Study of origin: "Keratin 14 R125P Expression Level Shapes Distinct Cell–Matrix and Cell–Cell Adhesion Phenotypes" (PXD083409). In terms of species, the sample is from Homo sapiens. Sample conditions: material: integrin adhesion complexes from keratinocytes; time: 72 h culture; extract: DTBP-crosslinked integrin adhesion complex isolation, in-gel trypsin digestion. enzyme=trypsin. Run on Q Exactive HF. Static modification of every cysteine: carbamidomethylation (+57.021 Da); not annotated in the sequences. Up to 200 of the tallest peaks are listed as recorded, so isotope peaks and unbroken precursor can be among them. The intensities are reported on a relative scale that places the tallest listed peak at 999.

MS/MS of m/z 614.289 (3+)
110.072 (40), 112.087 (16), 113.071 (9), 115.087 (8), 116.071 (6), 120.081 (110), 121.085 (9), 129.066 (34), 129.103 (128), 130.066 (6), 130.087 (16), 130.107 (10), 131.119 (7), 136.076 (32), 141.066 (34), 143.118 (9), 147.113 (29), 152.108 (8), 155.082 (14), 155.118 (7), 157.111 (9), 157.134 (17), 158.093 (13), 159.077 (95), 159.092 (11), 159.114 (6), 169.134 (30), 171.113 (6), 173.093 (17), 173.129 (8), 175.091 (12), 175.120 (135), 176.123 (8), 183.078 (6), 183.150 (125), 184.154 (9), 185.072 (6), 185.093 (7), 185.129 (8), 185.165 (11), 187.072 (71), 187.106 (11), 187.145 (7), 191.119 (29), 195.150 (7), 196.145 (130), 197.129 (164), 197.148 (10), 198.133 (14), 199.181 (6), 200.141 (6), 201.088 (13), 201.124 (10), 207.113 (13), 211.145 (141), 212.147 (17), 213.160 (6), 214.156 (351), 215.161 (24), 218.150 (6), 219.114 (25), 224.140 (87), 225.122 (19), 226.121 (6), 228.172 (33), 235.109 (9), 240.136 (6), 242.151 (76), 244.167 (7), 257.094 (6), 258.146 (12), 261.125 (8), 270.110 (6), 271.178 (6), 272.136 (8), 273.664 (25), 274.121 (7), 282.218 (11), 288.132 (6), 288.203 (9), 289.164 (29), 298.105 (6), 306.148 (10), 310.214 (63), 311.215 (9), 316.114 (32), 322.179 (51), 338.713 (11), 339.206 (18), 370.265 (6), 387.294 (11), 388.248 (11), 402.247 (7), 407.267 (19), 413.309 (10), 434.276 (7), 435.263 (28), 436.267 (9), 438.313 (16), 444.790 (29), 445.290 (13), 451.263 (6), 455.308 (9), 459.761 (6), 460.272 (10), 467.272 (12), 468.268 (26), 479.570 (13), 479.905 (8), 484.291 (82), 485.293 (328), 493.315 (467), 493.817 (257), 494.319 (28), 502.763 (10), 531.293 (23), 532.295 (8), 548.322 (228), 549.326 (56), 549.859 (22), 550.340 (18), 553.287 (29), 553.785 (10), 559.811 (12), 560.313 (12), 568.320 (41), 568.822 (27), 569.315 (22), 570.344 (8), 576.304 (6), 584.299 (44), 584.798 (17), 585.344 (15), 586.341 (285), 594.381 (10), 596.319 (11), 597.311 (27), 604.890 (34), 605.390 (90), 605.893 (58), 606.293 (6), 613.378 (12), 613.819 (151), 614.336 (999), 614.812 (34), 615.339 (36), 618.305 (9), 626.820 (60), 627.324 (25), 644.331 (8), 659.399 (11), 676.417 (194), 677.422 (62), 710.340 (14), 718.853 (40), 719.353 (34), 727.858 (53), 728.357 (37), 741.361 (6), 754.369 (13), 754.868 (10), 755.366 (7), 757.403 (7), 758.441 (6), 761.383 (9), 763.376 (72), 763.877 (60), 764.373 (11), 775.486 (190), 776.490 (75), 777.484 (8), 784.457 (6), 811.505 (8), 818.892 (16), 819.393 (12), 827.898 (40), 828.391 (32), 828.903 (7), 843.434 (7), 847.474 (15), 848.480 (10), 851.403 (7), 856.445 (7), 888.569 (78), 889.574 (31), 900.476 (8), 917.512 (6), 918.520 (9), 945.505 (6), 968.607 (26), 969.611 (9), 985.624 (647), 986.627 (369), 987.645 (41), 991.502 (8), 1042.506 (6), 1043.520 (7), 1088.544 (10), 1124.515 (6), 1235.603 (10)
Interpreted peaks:
| m/z | ion |
|---|---|
| 175.12 | y1 +R |
| 289.16 | y2 +N |
| 402.25 | y3 +L |
| 531.29 | y4 +E |
| 761.38 | y6 +TE |
| 502.76 | y8 2+ +SR |
| 553.29 | y9 2+ +T |
| 626.82 | y10 2+ +F |
| 727.86 | y11 2+ +W[Oxidation] |
| 763.38 | y12 2+ +A |
| 827.90 | y13 2+ +E |
| 187.07 | b2 +DA |
| 316.11 | b3 +E |
| 157.11 | y1-H2O |
| 158.09 | y1-NH3 |
| 272.14 | y2-NH3 |
| 1088.54 | y9-NH3 |
| 1235.60 | y10-NH3 |
| 618.31 | y10-NH3 2+ |
| 718.85 | y11-H2O 2+ |
| 754.37 | y12-H2O 2+ |
| 818.89 | y13-H2O 2+ |
| 298.11 | b3-H2O |
| 159.08 | a2 |
| 112.09 | imm R-NH3 |
| 120.08 | imm F |
| 159.09 | imm W |
| 121.09 | imm F 13C |
| 176.12 | y1 13C |
| 532.30 | y4 13C |
| 553.79 | y9 2+ 13C |
| 627.32 | y10 2+ 13C |
| 719.35 | y11-H2O 2+ 13C |
| 728.36 | y11 2+ 13C |
| 754.87 | y12-H2O 2+ 13C |
| 755.37 | y12-H2O 2+ 13C2 |
| 763.88 | y12 2+ 13C |
| 764.37 | y12 2+ 13C2 |
| 819.39 | y13-H2O 2+ 13C |
Proposed peptide: DAEAW[Oxidation]FTSRTEELNR, 40%; else anything else, 60%
Precursor neutral mass: 1839.845 Da